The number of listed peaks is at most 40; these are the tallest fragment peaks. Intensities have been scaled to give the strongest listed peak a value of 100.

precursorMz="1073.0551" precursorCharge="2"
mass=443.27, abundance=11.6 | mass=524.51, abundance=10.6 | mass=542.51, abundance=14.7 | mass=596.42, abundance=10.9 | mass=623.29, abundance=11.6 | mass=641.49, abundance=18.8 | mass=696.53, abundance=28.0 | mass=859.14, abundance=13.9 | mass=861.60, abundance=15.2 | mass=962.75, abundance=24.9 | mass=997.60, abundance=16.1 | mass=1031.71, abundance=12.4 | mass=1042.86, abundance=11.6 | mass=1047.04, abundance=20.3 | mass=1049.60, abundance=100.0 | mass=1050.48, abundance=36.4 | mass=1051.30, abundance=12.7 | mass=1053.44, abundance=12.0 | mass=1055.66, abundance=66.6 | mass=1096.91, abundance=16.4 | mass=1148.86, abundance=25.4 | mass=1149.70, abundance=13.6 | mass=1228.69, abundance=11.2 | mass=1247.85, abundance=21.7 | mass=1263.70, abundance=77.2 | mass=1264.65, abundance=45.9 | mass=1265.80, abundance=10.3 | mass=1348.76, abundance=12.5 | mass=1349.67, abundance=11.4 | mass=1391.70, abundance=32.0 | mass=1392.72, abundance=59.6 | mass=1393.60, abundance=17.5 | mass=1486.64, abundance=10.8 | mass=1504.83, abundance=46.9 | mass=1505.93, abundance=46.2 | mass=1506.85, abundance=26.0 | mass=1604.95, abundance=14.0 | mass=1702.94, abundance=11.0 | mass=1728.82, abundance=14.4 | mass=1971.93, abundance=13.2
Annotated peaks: [(524.51, "b5-H2O"), (542.51, "b5"), (623.29, "b6-H2O or y12-H2O++"), (641.49, "b6"), (696.53, "y13++"), (859.14, "y16++"), (861.60, "y8"), (962.75, "y9"), (997.60, "b9"), (1031.71, "y10-H2O"), (1049.60, "y10"), (1050.48, "y10 13C"), (1096.91, "b10"), (1148.86, "y11"), (1149.70, "y11 13C"), (1263.70, "y12"), (1264.65, "y12 13C"), (1391.70, "y13"), (1504.83, "y14"), (1505.93, "y14 13C"), (1728.82, "b17")]
Sequence: VAEELVLKDVSTGASNDLER
ID confidence: very strong, 99%
Close rivals: none
Monoisotopic mass: 2144.0961 Da | Mass error: -0.2 ppm | Intensity explained: 63%

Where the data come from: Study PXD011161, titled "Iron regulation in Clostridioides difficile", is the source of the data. In terms of species, the sample is from Clostridioides difficile 050-P50-2011. Sample conditions: material: cells (cytoplasmic proteome); genotype: wild type; treatment: low iron; dose: 0.2 µM iron; time: exponential growth phase; medium: Clostridium difficile minimal medium (CDMM). The protease here was trypsin. MS instrument: LTQ Orbitrap Elite | fragmentation: CID. The fragment scans are low resolution (about ±0.5 m/z).